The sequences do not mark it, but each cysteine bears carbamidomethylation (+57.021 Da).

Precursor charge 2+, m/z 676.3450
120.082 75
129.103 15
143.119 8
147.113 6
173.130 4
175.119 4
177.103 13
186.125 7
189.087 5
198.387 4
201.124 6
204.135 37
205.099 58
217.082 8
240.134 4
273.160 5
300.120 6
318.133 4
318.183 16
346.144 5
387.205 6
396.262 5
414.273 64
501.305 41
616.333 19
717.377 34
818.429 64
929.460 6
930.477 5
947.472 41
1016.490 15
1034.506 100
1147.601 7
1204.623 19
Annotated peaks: {"y1 +K": 147.113, "y2 +G": 204.135, "y4 +PL": 414.273, "y5 +S": 501.305, "y6 +D": 616.333, "y7 +T": 717.377, "y8 +T": 818.429, "y9 +E": 947.472, "y10 +S": 1034.506, "b2 +FG": 205.099, "b3 +L": 318.183, "y1-H2O": 129.103, "y2-H2O": 186.125, "y4-H2O": 396.262, "y9-H2O": 929.460, "y10-H2O": 1016.490, "b4-H2O": 387.205, "a2": 177.103, "internal LS-CO": 173.130, "internal SE-CO": 189.087, "internal LS": 201.124, "internal SE": 217.082, "internal DSP": 300.120, "internal SET": 318.133, "F immonium": 120.082}
Shortlist:
- FGLSETTDSPLGK: 0.99
Modified residues: none; Formula: C59H94N14O22; Intensity explained: 91%; Backbone bonds with an ion: 10 of 12; Measured neutral mass: 1350.675 Da; Stretches of unproven order: F1-G2, P10-L11

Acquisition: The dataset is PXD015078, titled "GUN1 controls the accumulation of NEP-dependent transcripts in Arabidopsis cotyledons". The specimen is from Arabidopsis thaliana. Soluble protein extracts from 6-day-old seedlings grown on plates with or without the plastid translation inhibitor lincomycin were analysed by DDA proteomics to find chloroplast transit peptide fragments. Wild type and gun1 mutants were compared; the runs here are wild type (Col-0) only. Conditions of this sample: strain: Col-0; genotype: wild type; material: seedlings (cotyledons); treatment: lincomycin; time: 6 days after sowing; extract: soluble protein fraction. The proteins were cleaved with trypsin. Run on Q Exactive.